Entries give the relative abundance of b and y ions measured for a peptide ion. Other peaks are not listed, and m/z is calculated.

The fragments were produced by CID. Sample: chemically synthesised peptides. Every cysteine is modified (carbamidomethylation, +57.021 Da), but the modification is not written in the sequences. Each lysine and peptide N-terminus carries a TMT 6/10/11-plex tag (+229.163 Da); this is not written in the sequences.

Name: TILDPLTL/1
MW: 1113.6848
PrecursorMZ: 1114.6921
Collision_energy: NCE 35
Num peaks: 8
331.22 2 b1
444.30 6 b2
557.39 8 b3
671.40 1 y6
672.41 100 b4
769.47 1 b5
882.55 10 b6
983.60 22 b7

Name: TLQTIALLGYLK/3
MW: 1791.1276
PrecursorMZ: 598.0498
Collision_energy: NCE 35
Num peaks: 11
376.28 48 y1
411.77 2 y5^2+
489.36 23 y2
560.37 1 y8^2+
572.36 12 b3
652.42 79 y3
709.44 100 y4
786.49 2 b5
822.53 2 y5
857.53 4 b6
970.61 5 b7

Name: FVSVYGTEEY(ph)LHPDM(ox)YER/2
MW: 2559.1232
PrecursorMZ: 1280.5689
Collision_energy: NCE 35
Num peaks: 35
377.24 12 b1
467.22 4 y3
476.31 24 b2
563.34 29 b3
614.26 37 y4
662.41 45 b4
729.29 3 y5
789.30 1 y11^2+
825.47 50 b5
826.34 100 y6
839.83 1 y12^2+
882.49 20 b6
949.87 1 y14^2+
963.40 31 y7
973.94 2 b14^2+
983.54 17 b7
999.40 2 y15^2+
1047.46 1 b15^2+
1076.48 15 y8
1092.45 25 y17^2+
1112.58 33 b8
1193.51 8 b17^2+
1241.63 43 b9
1319.51 10 y9
1448.56 6 y10
1484.65 17 b10
1577.60 2 y11
1597.74 39 b11
1678.65 5 y12
1734.80 77 b12
1735.67 76 y13
1831.85 4 b13
1898.73 17 y14
1946.88 40 b14
1997.80 4 y15